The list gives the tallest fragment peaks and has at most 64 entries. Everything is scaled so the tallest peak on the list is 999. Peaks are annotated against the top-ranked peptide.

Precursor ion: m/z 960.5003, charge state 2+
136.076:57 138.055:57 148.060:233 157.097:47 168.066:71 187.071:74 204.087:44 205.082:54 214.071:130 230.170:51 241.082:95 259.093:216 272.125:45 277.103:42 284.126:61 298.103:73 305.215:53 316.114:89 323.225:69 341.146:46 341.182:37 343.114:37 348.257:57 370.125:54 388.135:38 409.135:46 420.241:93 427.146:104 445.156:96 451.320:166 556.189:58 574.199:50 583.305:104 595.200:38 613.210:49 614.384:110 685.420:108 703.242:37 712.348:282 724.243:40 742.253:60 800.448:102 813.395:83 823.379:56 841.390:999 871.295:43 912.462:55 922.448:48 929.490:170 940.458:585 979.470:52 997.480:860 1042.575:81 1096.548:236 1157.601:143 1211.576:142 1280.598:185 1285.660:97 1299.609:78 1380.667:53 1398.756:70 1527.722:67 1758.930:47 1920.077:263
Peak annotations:
- 451.320: y1 +K[TMTpro]
- 614.384: y2 +Y
- 685.420: y3 +A
- 800.448: y4 +D
- 929.490: y5 +E
- 1042.575: y6 +I
- 1157.601: y7 +D
- 1285.660: y8 +Q
- 1398.756: y9 +L
- 912.462: y5-NH3
- 341.182: b4-H2O
- 136.076: Imm-Y
- 305.215: tag ion
Proposed sequence: VTSAYLQDIEDAYK[TMTpro]
Confidence in the match: 0.99
Modifications: a TMTpro tag on K14
Formula: C80[13C]7H135N17[15N]2O29
Calculated mass: 1918.9849 Da
Precursor error: +0.6 ppm
Bonds covered: 9 of 13
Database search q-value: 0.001
Stretches of unproven order: V1-Y5

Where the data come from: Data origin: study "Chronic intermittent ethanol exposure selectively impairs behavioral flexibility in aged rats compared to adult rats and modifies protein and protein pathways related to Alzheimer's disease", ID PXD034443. The specimen is from Rattus norvegicus. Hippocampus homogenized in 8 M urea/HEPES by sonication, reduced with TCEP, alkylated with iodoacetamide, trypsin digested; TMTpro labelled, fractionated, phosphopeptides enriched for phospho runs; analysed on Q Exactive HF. Recorded for this sample: material: hippocampus; time: young adult (8 weeks old at start); tmt mix: ethanol gavage and water gavage rats; fraction: 13. The enzyme used for digestion was trypsin. Data were collected on Q Exactive HF.